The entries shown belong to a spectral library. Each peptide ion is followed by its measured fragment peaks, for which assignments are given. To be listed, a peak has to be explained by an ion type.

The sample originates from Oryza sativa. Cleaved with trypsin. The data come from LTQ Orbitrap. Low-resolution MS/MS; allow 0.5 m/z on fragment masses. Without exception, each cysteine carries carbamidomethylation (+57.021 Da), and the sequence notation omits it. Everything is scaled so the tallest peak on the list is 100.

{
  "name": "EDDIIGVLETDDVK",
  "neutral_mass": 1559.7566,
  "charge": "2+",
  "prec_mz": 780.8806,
  "mass_to_charge": [344.23, 476.32, 577.45, 706.46, 742.21, 819.38, 855.32, 975.36, 984.62, 1088.42, 1297.54],
  "rel": [11, 9, 20, 15, 15, 52, 7, 100, 11, 19, 13],
  "assignment": ["y3-17", "y4", "y5", "y6", "b7", "y7", "b8", "y9", "b9", "y10", "b12-18"]
}
Conf.: 0.99

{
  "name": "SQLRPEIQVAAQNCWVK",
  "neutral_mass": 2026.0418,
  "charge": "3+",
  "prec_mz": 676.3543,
  "mass_to_charge": [432.31, 476.93, 526.48, 538.35, 562.06, 588.38, 592.28, 597.52, 661.33, 706.37, 707.37, 718.61, 798.63, 824.53, 834.36, 835.35, 888.46, 891.62, 905.40, 906.51, 941.23, 952.48, 953.48, 976.43, 977.39, 1051.57, 1075.61, 1122.70],
  "rel": [3, 15, 35, 3, 43, 2, 7, 37, 12, 12, 4, 14, 12, 4, 15, 6, 2, 14, 15, 15, 100, 5, 3, 11, 6, 5, 3, 3],
  "assignment": ["y3", "b8^2+", "b9^2+", "y9^2+", "b10^2+", "b11-18^2+", "y4", "b11^2+", "b12^2+", "y5", "y5 13C", "b13^2+", "b14^2+", "b7", "y6", "y6 13C", "y7-17", "b15^2+", "y7", "y15^2+", "b16^2+", "b8", "b8 13C", "y8", "y8 13C", "b9", "y9", "b10"]
}
Conf.: 0.99

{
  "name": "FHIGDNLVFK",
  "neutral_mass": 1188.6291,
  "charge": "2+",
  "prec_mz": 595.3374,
  "mass_to_charge": [268.06, 285.19, 393.23, 398.28, 455.19, 521.89, 586.20, 620.31, 792.31, 797.35, 878.52, 896.28, 905.44, 1043.46],
  "rel": [14, 73, 3, 43, 2, 13, 11, 6, 54, 2, 2, 17, 100, 5],
  "assignment": ["b2-17", "b2", "y3", "b3", "b4", "y9^2+", "precursor-18^2+", "y5", "y7", "b7", "b8-18", "b8", "y8", "b9"]
}
Conf.: 0.99

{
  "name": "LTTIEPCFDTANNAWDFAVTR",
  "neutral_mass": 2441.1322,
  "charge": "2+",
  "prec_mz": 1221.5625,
  "mass_to_charge": [446.29, 558.10, 593.47, 708.35, 894.46, 895.54, 934.29, 943.12, 944.45, 965.64, 998.61, 1007.66, 1064.19, 1079.38, 1114.64, 1160.46, 1193.58, 1194.70, 1264.62, 1365.67, 1366.68, 1480.60, 1481.58, 1627.62, 1734.55, 1884.91, 1885.96],
  "rel": [7, 6, 12, 17, 22, 5, 9, 93, 5, 10, 5, 19, 8, 12, 10, 6, 18, 6, 8, 13, 7, 9, 5, 11, 6, 100, 44],
  "assignment": ["y4", "b5", "y5", "y6", "y7", "y7 13C", "a8 or y16-18^2+", "y16^2+", "b8-18", "y8", "y17-18^2+", "y17^2+", "y18^2+", "y9", "y19^2+", "b10-18", "y10", "y10 13C", "y11", "y12", "y12 13C", "y13", "y13 13C", "y14", "b15", "y16", "y16 13C"]
}
Conf.: 0.99

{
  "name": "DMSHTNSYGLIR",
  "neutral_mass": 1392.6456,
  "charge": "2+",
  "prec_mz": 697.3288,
  "mass_to_charge": [453.18, 458.45, 471.23, 531.08, 572.29, 574.55, 621.42, 639.99, 688.60, 708.53, 822.53, 823.50, 923.53, 924.57, 965.52, 1219.37],
  "rel": [6, 9, 5, 35, 10, 30, 6, 29, 100, 6, 22, 8, 39, 17, 5, 6],
  "assignment": ["b4-18", "y4", "b4", "y9^2+", "b5", "y10^2+", "y5", "y11^2+", "precursor-18^2+", "y6", "y7", "y7 13C", "y8", "y8 13C", "a9", "b11"]
}
Conf.: 0.99